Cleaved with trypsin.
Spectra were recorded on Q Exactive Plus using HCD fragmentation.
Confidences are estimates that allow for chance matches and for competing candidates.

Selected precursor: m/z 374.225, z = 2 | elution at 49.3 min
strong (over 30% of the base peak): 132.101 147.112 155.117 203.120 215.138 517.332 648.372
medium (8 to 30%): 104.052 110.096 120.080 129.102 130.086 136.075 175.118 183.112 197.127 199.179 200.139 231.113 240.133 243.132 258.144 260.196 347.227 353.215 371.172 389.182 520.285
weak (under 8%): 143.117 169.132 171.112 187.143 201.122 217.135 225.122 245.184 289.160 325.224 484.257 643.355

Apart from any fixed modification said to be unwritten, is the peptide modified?
No, nothing to report.

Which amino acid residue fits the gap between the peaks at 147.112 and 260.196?
The separation is 113.084, consistent with leucine or isoleucine (L/I) at residue mass 113.084.

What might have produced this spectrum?
VMGISIK
Confidence in the match: 0.99
Also possible: none

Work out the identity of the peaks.
* 147.11 = y1
* 260.20 = y2
* 347.23 = y3
* 517.33 = y5
* 648.37 = y6
* 231.11 = b2
* 129.10 = y1-H2O
* 130.09 = y1-NH3
* 203.12 = a2
* 143.12 = int GI-CO
* 171.11 = int GI
* 183.11 = int IS-H2O
* 201.12 = int IS
* 240.13 = int GIS-H2O
* 258.14 = int GIS
* 389.18 = int MGIS
* 104.05 = Imm-M

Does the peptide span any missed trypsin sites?
No, none.

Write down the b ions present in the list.
b2.